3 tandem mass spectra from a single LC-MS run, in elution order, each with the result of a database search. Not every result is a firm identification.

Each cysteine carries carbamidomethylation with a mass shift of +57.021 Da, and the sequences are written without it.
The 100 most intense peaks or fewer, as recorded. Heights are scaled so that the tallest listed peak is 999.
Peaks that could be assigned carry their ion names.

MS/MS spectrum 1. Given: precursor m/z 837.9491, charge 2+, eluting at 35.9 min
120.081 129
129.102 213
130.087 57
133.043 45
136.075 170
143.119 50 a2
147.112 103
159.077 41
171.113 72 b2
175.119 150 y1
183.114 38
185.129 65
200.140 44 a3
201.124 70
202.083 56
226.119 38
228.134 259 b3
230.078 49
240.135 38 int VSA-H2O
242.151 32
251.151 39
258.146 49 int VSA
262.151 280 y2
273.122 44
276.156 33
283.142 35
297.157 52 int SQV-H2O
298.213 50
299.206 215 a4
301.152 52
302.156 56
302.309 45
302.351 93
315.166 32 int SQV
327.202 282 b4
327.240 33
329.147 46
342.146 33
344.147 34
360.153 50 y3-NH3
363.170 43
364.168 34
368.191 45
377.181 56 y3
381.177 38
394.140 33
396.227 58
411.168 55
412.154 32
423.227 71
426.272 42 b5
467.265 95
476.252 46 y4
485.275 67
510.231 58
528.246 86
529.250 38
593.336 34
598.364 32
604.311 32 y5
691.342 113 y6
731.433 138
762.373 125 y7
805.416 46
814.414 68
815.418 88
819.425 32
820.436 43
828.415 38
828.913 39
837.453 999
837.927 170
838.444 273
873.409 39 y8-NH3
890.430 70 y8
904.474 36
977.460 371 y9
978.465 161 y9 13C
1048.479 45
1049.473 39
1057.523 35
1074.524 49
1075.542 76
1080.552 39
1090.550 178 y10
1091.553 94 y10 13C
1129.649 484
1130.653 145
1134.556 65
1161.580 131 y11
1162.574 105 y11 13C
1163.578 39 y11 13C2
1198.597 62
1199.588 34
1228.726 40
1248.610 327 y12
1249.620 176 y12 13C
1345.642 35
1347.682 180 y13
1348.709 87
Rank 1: VAGVVSAISQASQVDSR isolated at M+1
How sure: 0.90
PTMs: none

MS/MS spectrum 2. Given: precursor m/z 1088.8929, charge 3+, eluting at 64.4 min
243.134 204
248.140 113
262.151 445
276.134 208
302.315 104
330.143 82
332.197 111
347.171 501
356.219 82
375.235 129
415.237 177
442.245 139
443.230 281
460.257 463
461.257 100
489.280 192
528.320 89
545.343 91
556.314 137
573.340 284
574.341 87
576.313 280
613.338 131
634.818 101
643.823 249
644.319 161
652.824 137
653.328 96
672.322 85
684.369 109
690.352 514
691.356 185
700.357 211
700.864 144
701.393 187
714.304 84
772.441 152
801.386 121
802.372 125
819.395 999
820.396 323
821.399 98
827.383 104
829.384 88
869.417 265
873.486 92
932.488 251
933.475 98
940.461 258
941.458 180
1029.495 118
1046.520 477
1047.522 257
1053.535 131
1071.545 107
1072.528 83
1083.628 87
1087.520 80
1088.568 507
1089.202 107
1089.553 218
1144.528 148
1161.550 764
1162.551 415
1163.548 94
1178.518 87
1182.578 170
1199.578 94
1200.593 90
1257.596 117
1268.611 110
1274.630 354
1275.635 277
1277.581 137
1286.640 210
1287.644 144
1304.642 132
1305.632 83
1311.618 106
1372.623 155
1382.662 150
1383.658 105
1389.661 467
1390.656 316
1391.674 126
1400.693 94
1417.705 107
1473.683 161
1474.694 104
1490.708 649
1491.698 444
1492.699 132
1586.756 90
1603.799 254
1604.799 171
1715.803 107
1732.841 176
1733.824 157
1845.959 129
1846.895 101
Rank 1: no confident match

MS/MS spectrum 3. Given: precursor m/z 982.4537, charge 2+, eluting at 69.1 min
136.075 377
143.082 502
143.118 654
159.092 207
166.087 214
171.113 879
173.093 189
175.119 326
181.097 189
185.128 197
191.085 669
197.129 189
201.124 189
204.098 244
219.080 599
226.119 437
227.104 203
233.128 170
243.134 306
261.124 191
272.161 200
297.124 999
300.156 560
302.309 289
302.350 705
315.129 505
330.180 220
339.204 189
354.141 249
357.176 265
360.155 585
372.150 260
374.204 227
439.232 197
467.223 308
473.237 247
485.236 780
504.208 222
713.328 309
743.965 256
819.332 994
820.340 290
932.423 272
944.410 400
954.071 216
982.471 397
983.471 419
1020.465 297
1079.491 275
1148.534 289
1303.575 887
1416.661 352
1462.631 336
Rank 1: unassigned

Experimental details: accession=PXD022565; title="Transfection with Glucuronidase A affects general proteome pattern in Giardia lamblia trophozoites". Sample from Giardia duodenalis assemblage B. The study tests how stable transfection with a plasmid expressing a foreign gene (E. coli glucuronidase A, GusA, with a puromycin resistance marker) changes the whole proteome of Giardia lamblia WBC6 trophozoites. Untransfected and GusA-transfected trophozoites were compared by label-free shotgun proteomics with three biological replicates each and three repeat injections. Sample conditions: strain: WBC6; material: trophozoites; genotype: wild type (untransfected); medium: modified TYI-S-33. The protease here was trypsin. Instrument and fragmentation method: Q Exactive HF, HCD.